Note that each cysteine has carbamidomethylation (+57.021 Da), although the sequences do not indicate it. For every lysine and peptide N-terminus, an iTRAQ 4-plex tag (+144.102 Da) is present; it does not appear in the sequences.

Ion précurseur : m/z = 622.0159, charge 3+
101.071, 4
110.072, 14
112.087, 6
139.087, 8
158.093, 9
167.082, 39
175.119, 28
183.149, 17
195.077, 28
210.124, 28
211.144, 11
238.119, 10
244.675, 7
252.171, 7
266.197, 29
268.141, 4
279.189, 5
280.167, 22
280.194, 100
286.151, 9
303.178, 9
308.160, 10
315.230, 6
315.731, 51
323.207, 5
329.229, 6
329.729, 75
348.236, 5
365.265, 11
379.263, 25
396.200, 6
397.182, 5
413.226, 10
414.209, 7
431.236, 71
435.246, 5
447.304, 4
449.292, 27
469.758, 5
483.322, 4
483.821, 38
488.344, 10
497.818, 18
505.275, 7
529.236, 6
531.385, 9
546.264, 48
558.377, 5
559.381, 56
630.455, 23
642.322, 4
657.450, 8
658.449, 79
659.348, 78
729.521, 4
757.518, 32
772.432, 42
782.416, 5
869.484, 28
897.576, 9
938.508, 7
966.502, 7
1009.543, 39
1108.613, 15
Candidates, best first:
1) KAAVVAS[Phospho]PLLDQQR [0.99]
Formula: C73[13C]6H139N22[15N]2O25P
Error: +1.9 ppm
Explained intensity: 72%
Cleavages seen: 11 of 13
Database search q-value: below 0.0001
Source protein: Zinc finger CCCH domain-containing protein 13 (Zc3h13, E9Q784)
Organism: Mus musculus
Neutral mass: 1863.026 Da
Residues the ladder does not order: K1-A2, A6-S7
Fragment annotation:
mz,ion
101.071,imm. Q
112.087,imm. R-17
158.093,y(1)-17
175.119,y(1)
183.149,internal-PL-28
211.144,internal-PL
244.675,b(2)^2+
280.194,b(3)^2+
286.151,y(2)-17
303.178,y(2)
329.729,b(4)^2+
379.263,b(5)^2+
413.226,y(3)-18
414.209,y(3)-17
431.236,y(3)
435.246,y(7)^2+
449.292,b(7)-98^2+
469.758,y(8)-98^2+
488.344,b(2)
497.818,b(8)-98^2+
505.275,y(9)-98^2+
529.236,y(4)-17
531.385,a(3)
546.264,y(4)
559.381,b(3)
630.455,a(4)
642.322,y(5)-17
658.449,b(4)
659.348,y(5)
729.521,a(5)
757.518,b(5)
772.432,y(6)
869.484,y(7)
897.576,b(7)-98
938.508,y(8)-98
1009.543,y(9)-98
1108.613,y(10)-98

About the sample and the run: Biological source: Mus musculus. The sample: material: primary astrocytes; extract: singly phosphorylated peptides; fraction: 2. Proteins were cut into peptides with trypsin. Acquisition was done on Q Exactive.